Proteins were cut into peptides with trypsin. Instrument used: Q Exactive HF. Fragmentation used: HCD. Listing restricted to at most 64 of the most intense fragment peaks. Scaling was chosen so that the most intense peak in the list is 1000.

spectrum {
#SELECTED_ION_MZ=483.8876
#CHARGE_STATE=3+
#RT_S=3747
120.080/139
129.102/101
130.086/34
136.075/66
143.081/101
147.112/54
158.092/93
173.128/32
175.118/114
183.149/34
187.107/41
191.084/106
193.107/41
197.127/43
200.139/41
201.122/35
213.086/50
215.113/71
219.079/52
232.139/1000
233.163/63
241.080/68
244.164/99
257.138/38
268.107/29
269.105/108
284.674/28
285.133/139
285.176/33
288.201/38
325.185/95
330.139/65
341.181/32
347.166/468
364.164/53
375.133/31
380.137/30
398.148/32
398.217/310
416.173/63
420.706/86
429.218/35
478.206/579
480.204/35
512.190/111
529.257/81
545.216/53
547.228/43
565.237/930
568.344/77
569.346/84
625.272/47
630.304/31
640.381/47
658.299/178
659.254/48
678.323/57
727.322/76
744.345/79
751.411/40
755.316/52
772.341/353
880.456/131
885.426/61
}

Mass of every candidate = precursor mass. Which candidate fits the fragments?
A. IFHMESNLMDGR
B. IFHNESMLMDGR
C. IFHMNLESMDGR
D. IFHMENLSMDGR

IFHMENLSMDGR, candidate D.

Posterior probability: 99%
Annotation: immonium F 120.080, y1-NH3 158.092, internal LS-CO 173.128, y1 175.118, internal SM-CO 191.084, internal LS 201.122, y2-NH3 215.113, internal SM 219.079, y2 232.139, a2 233.163, internal FH-CO 257.138, internal HM 269.105, internal FH 285.133, y3-NH3 330.139, y3 347.166, internal MEN 375.133, internal HME-H2O 380.137, internal HME 398.148, b3 398.217, internal FHM 416.173, y4 478.206, internal HMEN 512.190, b4 529.257, internal FHME 545.216, y5-H2O 547.228, y5 565.237, a5 630.304, b5 658.299, y6 678.323, a6 744.345, b6-NH3 755.316, b6 772.341, b7 885.426